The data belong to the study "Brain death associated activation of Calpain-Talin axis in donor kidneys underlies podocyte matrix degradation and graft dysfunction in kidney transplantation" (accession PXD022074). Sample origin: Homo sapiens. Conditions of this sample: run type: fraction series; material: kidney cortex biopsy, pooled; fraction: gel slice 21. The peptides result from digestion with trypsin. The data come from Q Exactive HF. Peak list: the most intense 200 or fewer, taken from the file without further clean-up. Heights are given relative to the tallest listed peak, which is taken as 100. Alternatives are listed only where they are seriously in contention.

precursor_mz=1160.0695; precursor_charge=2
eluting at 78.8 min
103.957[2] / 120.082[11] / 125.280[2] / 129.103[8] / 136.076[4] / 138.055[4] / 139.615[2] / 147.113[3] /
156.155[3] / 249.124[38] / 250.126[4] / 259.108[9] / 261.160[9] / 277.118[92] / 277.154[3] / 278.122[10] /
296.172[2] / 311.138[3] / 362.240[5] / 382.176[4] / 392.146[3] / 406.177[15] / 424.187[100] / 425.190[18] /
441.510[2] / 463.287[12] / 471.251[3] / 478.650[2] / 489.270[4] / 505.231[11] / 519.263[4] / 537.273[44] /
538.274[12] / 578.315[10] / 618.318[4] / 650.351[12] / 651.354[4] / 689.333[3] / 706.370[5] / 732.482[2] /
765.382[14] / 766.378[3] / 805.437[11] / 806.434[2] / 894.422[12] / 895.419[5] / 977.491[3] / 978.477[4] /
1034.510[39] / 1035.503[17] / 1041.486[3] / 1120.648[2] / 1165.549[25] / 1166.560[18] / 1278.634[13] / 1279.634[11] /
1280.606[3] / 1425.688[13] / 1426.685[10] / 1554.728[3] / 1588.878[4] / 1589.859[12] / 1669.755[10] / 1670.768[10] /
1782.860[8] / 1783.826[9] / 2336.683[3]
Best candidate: [Acetyl]-AYFILDEFLMGGDVQDTSKK
Est. probability: 90%
Elemental formula: C105H159N23O34S
Matched intensity: 87%
Backbone bonds with an ion: 16 of 19
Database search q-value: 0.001
Protein's organism: Homo sapiens
Neutral mass: 2318.124 Da
Residues the ladder does not order: A1-Y2, G12-D13, S18-K19
Matched peaks:
m/z 147.113: y1
m/z 362.240: y3
m/z 463.287: y4
m/z 578.315: y5
m/z 706.370: y6
m/z 805.437: y7
m/z 977.491: y9
m/z 1034.510: y10
m/z 1165.549: y11
m/z 1278.634: y12
m/z 1425.688: y13
m/z 1554.728: y14
m/z 1669.755: y15
m/z 1782.860: y16
m/z 277.118: b2
m/z 424.187: b3
m/z 537.273: b4
m/z 650.351: b5
m/z 765.382: b6
m/z 894.422: b7
m/z 1041.486: b8
m/z 129.103: y1-H2O
m/z 259.108: b2-H2O
m/z 406.177: b3-H2O
m/z 519.263: b4-H2O
m/z 249.124: a2
m/z 261.160: internal FI
m/z 311.138: internal YF
m/z 392.146: internal DEF
m/z 489.270: internal FILD
m/z 505.231: internal LDEF
m/z 120.082: imm F
m/z 136.076: imm Y
m/z 250.126: a2 iso1
m/z 278.122: b2 iso1
m/z 425.190: b3 iso1
m/z 538.274: b4 iso1
m/z 651.354: b5 iso1
m/z 806.434: y7 iso1
m/z 895.419: b7 iso1
m/z 1166.560: y11 iso1
m/z 1279.634: y12 iso1
m/z 1426.685: y13 iso1
m/z 1670.768: y15 iso1